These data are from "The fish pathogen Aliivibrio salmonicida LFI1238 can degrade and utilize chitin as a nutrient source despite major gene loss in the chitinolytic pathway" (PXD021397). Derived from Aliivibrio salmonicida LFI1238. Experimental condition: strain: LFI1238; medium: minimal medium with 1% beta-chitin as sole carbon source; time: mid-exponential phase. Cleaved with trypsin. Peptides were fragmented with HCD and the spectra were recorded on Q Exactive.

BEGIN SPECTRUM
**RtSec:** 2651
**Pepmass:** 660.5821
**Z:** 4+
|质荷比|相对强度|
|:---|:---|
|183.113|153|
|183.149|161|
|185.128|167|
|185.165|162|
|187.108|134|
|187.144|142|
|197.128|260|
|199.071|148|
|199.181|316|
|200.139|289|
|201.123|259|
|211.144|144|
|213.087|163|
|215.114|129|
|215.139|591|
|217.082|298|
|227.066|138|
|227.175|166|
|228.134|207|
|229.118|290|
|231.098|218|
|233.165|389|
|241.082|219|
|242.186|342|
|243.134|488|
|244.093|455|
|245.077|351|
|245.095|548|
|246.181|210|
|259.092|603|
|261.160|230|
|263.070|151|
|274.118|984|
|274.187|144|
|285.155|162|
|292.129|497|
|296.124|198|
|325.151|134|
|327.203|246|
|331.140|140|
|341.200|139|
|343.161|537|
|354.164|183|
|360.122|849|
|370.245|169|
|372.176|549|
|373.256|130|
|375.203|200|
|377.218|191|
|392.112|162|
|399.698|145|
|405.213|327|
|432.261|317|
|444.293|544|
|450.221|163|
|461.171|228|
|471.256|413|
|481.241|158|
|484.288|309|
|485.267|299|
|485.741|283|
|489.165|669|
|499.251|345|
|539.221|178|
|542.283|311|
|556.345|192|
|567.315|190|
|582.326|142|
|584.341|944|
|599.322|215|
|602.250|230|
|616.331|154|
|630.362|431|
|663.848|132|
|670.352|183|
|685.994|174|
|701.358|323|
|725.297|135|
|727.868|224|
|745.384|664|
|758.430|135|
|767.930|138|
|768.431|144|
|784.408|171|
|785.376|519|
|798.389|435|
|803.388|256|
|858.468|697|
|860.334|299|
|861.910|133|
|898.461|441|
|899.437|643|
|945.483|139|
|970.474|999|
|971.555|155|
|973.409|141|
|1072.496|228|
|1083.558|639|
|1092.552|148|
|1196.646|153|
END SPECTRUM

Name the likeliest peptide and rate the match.
LKQDVPM(+15.99)DEIEEIIATHNDWVK
How sure: confident, 99%

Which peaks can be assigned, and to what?
970.47 -> y8, 584.34 -> b5, 360.12 -> internal PM(+15.99)D, 489.17 -> internal PM(+15.99)DE, 899.44 -> y7, 1083.56 -> y9, 372.18 -> internal EIE, 343.16 -> internal QDV, 798.39 -> y6, 471.26 -> internal KQDV, 242.19 -> b2, 432.26 -> y3, 542.28 -> y9 2+, 485.27 -> b4, 485.74 -> y8 2+, 602.25 -> internal PM(+15.99)DEI, 1072.50 -> b9, 727.87 -> y12 2+, 246.18 -> y2, 556.35 -> a5, 567.32 -> b5-NH3, 354.16 -> internal EIE-H2O, 685.99 -> y17 3+, 784.41 -> y13 2+, 370.25 -> b3, 450.22 -> y7 2+, 392.11 -> internal M(+15.99)DE, 1196.65 -> y10, 399.70 -> y6 2+, 341.20 -> b6 2+